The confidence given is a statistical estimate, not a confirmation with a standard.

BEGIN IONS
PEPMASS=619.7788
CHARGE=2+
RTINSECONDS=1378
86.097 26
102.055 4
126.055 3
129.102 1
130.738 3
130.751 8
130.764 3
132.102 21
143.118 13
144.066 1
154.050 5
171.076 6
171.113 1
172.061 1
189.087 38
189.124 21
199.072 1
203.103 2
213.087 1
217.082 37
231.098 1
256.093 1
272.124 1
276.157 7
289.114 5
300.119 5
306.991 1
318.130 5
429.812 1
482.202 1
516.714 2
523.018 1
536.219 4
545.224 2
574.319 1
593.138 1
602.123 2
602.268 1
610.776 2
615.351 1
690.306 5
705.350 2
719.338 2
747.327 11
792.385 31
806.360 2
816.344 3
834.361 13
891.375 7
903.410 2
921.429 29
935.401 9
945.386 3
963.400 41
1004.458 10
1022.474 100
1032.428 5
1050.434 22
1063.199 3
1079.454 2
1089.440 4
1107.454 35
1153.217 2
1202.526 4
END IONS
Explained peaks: y1 132.102, y2 189.124, y3 276.157, y7 705.350, y8 792.385, y9 921.429, y10 1022.474, b2 217.082, b3 318.130, b6 690.306, b7 747.327, b8 834.361, b9 963.400, b9++ 482.202, b10 1050.434, b11 1107.454, y2-H2O 171.113, y9-H2O 903.410, y10-H2O 1004.458, b2-H2O 199.072, b3-H2O 300.119, b8-H2O 816.344, b9-H2O 945.386, b10-H2O 1032.428, b10-H2O++ 516.714, b11-H2O 1089.440, b11-H2O++ 545.224, a2 189.087, a8 806.360, a9 935.401, a11 1079.454, precursor-H2O++ 610.776, internal ET-CO 203.103, internal ET-H2O 213.087, internal ET 231.098, imm L/I 86.097, imm E 102.055
Proposed sequence: SETESRGSESGI
Estimated probability: 99%
Explained intensity: 86% | Bond coverage: 10 of 11

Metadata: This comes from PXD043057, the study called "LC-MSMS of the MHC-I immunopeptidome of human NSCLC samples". The sample analysed here came from Homo sapiens. Conditions of this sample: material: lung tumor tissue; clinical group: non-small cell lung carcinoma; extract: MHC class I immunoprecipitation (W6/32), eluted peptides. Undigested sample; no protease applied. Instrument used: orbitrap.